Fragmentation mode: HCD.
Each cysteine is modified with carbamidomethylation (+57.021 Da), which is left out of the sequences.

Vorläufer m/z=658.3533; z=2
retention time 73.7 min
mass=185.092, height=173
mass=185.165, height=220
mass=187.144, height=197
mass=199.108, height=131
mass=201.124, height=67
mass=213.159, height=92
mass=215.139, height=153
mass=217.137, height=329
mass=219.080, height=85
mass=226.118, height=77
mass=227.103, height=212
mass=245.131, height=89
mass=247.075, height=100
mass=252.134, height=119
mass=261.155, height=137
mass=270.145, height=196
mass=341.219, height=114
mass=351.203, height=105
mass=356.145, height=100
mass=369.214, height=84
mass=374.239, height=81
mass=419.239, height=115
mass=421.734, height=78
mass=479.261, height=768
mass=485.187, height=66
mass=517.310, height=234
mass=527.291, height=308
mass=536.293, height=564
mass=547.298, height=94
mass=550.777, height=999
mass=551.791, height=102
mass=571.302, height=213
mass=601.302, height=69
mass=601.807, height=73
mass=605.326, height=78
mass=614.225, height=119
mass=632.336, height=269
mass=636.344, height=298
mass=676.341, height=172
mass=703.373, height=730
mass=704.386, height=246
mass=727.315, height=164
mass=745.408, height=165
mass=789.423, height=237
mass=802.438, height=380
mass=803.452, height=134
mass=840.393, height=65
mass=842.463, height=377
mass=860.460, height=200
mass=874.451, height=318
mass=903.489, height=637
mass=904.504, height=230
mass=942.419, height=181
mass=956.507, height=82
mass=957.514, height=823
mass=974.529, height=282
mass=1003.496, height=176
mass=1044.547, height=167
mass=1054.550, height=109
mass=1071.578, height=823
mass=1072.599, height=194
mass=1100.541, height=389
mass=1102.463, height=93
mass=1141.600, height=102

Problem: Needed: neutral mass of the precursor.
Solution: In daltons, 1314.692, from (m/z − 1.00728) × 2.

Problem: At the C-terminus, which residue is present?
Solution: R, that is, arginine.

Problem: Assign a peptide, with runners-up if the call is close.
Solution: IMPATVADATAVR (high)

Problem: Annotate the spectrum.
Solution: 201.124 internal TV, 217.137 a2, 245.131 b2, 252.134 internal PAT-H2O, 270.145 internal PAT, 369.214 internal PATV, 517.310 y5, 527.291 y11-H2O 2+, 536.293 y11 2+, 632.336 y6, 703.373 y7, 802.438 y8, 903.489 y9, 956.507 y10-H2O, 974.529 y10, 1054.550 y11-NH3, 1071.578 y11, 1141.600 b12